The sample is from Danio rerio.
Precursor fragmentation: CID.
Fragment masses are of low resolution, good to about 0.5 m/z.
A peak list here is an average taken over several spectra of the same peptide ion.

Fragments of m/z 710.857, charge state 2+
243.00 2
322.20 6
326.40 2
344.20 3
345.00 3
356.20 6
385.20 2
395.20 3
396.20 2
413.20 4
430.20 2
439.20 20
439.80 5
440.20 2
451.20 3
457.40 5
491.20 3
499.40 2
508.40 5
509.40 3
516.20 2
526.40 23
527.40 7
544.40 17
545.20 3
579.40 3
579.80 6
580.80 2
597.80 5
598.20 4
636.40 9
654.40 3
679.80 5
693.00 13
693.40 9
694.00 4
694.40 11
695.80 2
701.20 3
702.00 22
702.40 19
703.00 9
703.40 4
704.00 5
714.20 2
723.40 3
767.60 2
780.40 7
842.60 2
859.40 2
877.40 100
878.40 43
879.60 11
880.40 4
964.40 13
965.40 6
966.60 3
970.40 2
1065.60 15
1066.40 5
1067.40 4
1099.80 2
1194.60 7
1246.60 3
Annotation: 322.20 y2 | 451.20 y3 | 579.40 y4 | 636.40 y5 | 723.40 y6 | 780.40 y7 | 877.40 y8 | 964.40 y9 | 1065.60 y10 | 1194.60 y11 | 597.80 y11 2+ | 654.40 y12 2+ | 356.20 b3 | 457.40 b4 | 544.40 b5 | 842.60 b9 | 970.40 b10 | 1246.60 b12 | 859.40 y8-H2O | 526.40 b5-H2O | 516.20 a5 | 439.20 b4-H2O or y8 2+ | 702.00 precursor-H2O 2+ | 527.40 b5-H2O iso1 | 878.40 y8 iso1 | 965.40 y9 iso1 | 1066.40 y10 iso1
Proposed sequence: LLETSPGSGQEFR
How sure: confident
Other candidates: none close
Monoisotopic mass: 1419.6994 Da | Explained intensity: 67% | Bond coverage: 12 of 12 | Order not shown by the fragments: none